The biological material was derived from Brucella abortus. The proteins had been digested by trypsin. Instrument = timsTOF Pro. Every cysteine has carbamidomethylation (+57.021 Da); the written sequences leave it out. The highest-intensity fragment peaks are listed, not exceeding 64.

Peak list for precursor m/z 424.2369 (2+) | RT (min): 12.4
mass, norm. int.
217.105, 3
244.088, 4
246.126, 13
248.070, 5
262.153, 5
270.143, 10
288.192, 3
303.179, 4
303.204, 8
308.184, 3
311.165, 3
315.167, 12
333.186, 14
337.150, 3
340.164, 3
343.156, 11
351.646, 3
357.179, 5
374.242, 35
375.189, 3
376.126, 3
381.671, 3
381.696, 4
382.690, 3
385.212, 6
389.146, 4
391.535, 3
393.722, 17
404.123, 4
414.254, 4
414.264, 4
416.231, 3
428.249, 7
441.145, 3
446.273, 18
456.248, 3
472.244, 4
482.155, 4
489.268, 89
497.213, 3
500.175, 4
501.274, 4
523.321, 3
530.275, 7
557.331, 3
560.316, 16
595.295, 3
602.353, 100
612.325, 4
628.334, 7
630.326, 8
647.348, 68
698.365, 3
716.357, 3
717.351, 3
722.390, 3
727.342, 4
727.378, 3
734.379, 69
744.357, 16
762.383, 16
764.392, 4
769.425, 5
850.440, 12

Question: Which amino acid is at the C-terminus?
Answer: Arginine (R)

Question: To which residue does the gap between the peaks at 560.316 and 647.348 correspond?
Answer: The gap equals 87.032 and corresponds to serine (S), which has a residue mass of 87.032.

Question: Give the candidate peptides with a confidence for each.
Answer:
* LSSNLASR [99%]

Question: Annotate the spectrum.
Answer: 262.15: y2; 270.14: b3-H2O; 315.17: int. SNL; 333.19: y3; 446.27: y4; 560.32: y5; 630.33: y6-NH3; 647.35: y6; 717.35: y7-NH3; 734.38: y7
Probably mixed in: SCIDAGVK (2+, m/z 425.21): 248.07: b2; 303.20: y3; 374.24: y4; 489.27: y5; 602.35: y6; 762.38: y7